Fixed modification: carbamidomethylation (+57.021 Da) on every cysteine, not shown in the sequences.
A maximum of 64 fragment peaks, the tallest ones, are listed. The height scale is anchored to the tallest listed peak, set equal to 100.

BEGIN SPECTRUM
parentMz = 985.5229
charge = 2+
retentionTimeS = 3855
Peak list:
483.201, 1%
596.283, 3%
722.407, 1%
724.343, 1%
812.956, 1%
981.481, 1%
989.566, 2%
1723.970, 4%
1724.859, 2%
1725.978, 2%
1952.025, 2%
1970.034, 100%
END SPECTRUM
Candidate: MDVHIQEKPGISFLEVK - 90%
Chemical formula: C89H144N22O26S; Matched intensity: 97%; Bonds covered: 8 of 16; Neutral mass: 1969.031 Da
Assigned peaks: 722.407 y6, 989.566 y9, 812.956 y14^2, 1723.970 y15, 483.201 b4, 596.283 b5, 724.343 b6, 981.481 b8, 1724.859 b15, 1970.034 prec

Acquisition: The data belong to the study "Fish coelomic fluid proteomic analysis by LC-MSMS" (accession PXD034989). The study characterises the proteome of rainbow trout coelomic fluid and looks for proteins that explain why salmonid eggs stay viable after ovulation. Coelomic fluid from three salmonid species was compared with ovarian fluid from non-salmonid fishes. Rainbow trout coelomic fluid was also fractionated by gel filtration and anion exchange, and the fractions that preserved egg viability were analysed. Proteolysis was carried out with trypsin. The instrument was timsTOF Pro.